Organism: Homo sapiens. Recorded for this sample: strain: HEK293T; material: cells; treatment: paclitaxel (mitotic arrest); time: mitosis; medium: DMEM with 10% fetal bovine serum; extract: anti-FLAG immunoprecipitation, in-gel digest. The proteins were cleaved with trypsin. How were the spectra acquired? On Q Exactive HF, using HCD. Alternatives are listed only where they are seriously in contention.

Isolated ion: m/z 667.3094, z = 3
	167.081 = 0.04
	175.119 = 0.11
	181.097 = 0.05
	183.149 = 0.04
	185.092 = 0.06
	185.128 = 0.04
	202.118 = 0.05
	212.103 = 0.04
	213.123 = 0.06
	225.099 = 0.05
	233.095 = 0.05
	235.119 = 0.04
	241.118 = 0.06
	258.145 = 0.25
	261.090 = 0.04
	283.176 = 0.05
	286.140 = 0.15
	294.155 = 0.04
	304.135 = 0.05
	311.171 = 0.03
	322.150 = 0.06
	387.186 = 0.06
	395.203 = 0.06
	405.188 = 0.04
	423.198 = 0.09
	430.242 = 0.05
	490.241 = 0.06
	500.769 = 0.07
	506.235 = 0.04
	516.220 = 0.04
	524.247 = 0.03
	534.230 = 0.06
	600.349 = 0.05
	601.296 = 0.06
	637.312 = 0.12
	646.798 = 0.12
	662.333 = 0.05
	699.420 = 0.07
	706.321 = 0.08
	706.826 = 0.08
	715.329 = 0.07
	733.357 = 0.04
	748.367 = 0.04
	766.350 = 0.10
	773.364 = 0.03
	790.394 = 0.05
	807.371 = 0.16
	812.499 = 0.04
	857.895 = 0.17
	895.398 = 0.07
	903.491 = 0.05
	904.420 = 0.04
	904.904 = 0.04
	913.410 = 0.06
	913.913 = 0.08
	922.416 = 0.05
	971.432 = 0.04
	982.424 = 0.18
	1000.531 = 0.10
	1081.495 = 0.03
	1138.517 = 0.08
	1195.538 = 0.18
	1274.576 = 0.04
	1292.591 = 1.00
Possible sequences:
1. (cam)-VETPSHPGGVSEEFWER (fair, 80%)
Peak assignments:
  167.081 int. PS-H2O
  175.119 y1
  185.092 int. PS
  212.103 int. PGG
  225.099 int. SH
  235.119 int. HP
  258.145 a2
  286.140 b2
  311.171 int. PGGV
  322.150 int. PSH
  387.186 b3
  423.198 int. TPSH
  490.241 y3
  637.312 y4
  646.798 y11++
  706.321 y12-H2O++
  706.826 y12-H2O++ 13C
  715.329 y12++
  766.350 y5
  807.371 y14++
  857.895 y15++
  895.398 y6
  913.410 b16++
  913.913 b16++ 13C
  922.416 y16++
  982.424 y7
  1081.495 y8
  1138.517 y9
  1195.538 y10
  1274.576 y11-H2O
  1292.591 y11